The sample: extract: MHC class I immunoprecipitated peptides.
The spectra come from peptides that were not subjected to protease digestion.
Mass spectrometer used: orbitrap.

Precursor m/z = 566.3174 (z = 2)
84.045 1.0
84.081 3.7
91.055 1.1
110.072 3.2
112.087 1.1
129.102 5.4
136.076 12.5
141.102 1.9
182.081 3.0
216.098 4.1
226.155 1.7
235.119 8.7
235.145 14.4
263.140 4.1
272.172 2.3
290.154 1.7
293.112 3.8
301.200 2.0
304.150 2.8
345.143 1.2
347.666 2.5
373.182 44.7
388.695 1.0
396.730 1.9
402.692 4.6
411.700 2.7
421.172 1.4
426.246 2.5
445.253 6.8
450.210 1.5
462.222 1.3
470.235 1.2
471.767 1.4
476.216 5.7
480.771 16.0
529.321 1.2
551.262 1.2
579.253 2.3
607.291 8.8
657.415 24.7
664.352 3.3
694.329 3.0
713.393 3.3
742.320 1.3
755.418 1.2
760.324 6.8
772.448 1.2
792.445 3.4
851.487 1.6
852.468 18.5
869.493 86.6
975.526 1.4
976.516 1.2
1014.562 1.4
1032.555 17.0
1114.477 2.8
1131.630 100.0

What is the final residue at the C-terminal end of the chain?
Arginine, i.e. R.

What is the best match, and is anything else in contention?
VYPDKTRPR (99%)

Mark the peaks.
immonium K-NH3 84.081 | immonium R-NH3 112.087 | immonium Y 136.076 | a(2) 235.145 | b(2) 263.140 | y(2) 272.172 | y(7)-H2O++ 426.246 | y(4) 529.321 | y(5) 657.415 | y(6)-NH3 755.418 | y(6) 772.448 | y(7)-H2O 851.487 | y(7)-NH3 852.468 | y(7) 869.493 | y(8)-H2O 1014.562 | y(8) 1032.555 | prec 1131.630

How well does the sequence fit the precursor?
The error is +0.5 ppm relative to the theoretical m/z of 566.3171.

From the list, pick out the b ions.
b2.

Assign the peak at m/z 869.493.
The peak at m/z 869.493 is the ion y(7), which here means the last 7 residues (PDKTRPR), charge 1+.